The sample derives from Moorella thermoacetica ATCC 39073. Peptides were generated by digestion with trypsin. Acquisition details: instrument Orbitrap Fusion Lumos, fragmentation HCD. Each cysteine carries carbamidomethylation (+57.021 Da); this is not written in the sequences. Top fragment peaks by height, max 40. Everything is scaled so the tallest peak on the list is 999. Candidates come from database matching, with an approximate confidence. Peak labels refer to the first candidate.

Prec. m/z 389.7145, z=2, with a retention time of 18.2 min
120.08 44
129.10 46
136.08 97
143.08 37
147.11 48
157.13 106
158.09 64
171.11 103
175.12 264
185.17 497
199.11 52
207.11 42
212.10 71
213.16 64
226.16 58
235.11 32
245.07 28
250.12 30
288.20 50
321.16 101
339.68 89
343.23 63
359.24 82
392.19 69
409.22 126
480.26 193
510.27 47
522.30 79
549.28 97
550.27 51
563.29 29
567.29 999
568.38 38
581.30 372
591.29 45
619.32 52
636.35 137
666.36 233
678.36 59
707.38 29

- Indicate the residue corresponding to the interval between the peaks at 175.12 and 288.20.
  The gap equals 113.08 and corresponds to leucine or isoleucine (L/I), which has a residue mass of 113.08.

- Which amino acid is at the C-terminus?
  Arginine, symbol R.

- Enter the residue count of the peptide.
  Length: 7 residues.

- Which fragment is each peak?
  175.12: y1; 288.20: y2; 359.24: y3; 522.30: y4; 636.35: y5; 707.38: y6; 143.08: b2; 158.09: y1-NH3; 619.32: y5-NH3; 136.08: imm(Y)

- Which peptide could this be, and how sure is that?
  AANYALR (99%)

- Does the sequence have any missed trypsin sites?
  No site was missed.

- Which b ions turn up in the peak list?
  b2.